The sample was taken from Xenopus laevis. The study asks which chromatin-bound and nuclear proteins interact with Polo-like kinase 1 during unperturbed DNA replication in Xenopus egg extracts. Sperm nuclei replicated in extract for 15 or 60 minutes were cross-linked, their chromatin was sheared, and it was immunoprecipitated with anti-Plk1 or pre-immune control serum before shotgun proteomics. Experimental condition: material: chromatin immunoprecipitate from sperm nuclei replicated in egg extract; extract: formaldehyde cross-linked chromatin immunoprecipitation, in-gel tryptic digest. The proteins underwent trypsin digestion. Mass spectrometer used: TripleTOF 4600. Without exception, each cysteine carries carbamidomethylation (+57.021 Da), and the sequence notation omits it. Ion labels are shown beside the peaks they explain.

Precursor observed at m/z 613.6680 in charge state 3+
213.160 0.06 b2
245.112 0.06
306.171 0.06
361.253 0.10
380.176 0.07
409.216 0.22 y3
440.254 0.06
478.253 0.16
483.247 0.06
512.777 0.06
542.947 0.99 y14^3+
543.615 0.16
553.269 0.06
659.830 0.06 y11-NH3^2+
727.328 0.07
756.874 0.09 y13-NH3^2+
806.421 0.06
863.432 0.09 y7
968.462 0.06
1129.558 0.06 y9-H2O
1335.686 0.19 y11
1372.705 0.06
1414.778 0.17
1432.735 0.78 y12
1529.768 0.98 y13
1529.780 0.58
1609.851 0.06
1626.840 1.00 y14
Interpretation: LVPPPSTQRPIEDFSR, probability 90%
Calculated monoisotopic mass: 1837.9686 Da | Precursor error: +7.3 ppm | Intensity explained: 70% | Cleavages seen: 6 of 15 | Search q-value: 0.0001 | Protein: Enoyl-[acyl-carrier-protein] reductase, mitochondrial (mecr.L, A0A1L8HFE0) | Species: Xenopus laevis | Measured neutral mass: 1837.982 Da